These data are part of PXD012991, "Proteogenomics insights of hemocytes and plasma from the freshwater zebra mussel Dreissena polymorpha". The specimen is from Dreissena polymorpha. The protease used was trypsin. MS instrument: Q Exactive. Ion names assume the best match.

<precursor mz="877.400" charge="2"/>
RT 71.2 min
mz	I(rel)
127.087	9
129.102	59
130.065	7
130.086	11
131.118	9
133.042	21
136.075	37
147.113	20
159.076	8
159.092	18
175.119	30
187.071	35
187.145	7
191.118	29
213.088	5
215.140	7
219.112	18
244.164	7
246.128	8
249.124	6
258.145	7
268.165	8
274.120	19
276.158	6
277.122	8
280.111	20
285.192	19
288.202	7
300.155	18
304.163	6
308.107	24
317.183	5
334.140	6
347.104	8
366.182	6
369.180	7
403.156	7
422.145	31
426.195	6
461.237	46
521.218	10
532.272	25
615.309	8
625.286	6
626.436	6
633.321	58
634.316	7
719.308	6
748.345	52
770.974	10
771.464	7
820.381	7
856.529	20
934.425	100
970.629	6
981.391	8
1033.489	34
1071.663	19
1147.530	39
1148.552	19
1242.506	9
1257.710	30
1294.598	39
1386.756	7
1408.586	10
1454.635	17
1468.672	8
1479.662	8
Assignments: 147.113 is y1 +K, 276.158 is y2 +E, 461.237 is y4 +GQ, 532.272 is y5 +A, 633.321 is y6 +T, 748.345 is y7 +D, 934.425 is y8 +W, 1033.489 is y9 +V, 1147.530 is y10 +N, 1294.598 is y11 +F, 1454.635 is y12 +C(+57.02), 187.071 is b2 +GE, 300.155 is b3 +I, 129.102 is y1-H2O, 130.086 is y1-NH3, 258.145 is y2-H2O, 615.309 is y6-H2O, 719.308 is y12-NH3++, 159.076 is a2, 246.128 is IC(+57.02)-CO internal, 274.120 is IC(+57.02) internal, 280.111 is C(+57.02)F-CO internal, 308.107 is C(+57.02)F internal, 422.145 is C(+57.02)FN internal, 521.218 is C(+57.02)FNV internal, 133.042 is immonium C(cam), 159.092 is immonium W
Candidate sequences:
#1 GEIC(+57.02)FNVWDTAGQEK 99%
Modifications: carbamidomethylation on C4; Molecular formula: C76H112N20O26S; Theoretical neutral mass: 1752.7777 Da; Share of listed intensity explained: 62%; Bond coverage: 12 of 14